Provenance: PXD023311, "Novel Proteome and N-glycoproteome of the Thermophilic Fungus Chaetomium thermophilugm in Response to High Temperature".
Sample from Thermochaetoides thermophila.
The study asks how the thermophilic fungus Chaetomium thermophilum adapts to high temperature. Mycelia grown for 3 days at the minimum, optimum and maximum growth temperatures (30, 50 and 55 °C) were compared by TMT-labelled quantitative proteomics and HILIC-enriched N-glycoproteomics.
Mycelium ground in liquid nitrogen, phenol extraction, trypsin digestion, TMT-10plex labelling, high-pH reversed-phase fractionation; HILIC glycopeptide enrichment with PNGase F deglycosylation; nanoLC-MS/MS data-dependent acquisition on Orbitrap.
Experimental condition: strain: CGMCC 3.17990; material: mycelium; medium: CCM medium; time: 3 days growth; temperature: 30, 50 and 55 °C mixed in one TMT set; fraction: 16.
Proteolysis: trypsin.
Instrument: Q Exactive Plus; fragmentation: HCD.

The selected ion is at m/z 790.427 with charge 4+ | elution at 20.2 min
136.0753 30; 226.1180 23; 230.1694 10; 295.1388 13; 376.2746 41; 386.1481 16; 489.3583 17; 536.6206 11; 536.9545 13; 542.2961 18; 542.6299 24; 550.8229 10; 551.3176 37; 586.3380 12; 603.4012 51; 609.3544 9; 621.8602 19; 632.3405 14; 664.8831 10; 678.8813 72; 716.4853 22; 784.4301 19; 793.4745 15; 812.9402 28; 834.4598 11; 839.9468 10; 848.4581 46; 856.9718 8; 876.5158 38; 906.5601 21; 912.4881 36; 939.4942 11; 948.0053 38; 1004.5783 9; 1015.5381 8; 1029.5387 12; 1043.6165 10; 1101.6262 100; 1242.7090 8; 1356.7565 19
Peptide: (tmt)-HEIIALHGAANPNGAQAYPQC(cam)INIK(tmt) 99%
Modifications: a TMT 6/10/11-plex tag on the N-terminus, carbamidomethylation on C21 and a TMT 6/10/11-plex tag on K25 | Molecular formula: C134[13C]8H226N38[15N]2O39S | Calculated monoisotopic mass: 3157.6861 Da | Cleavages seen: 20 of 24 | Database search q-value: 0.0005 | Species: Chaetomium thermophilum | Measured neutral mass: 3157.679 Da
Ions assigned:
136.0753 30 "immonium Y"; 226.1180 23 "internal PQ"; 230.1694 10 "cleaved tag"; 295.1388 13 "none"; 376.2746 41 "y1"; 386.1481 16 "internal PQC(cam)"; 489.3583 17 "y2"; 536.6206 11 "none"; 536.9545 13 "none"; 542.2961 18 "b14+++"; 542.6299 24 "b14+++ isotope"; 550.8229 10 "b8++"; 551.3176 37 "y7++"; 586.3380 12 "b9++"; 603.4012 51 "y3"; 609.3544 9 "b3"; 621.8602 19 "b10++"; 632.3405 14 "b17+++"; 664.8831 10 "none"; 678.8813 72 "b11++"; 716.4853 22 "y4"; 784.4301 19 "b13++"; 793.4745 15 "b5"; 812.9402 28 "b14++"; 834.4598 11 "none"; 839.9468 10 "b15-NH3++"; 848.4581 46 "b15++"; 856.9718 8 "none"; 876.5158 38 "y5"; 906.5601 21 "b6"; 912.4881 36 "b16++"; 939.4942 11 "b17-NH3++"; 948.0053 38 "b17++"; 1004.5783 9 "y6"; 1015.5381 8 "none"; 1029.5387 12 "b18++"; 1043.6165 10 "b7"; 1101.6262 100 "y7"; 1242.7090 8 "b10"; 1356.7565 19 "b11"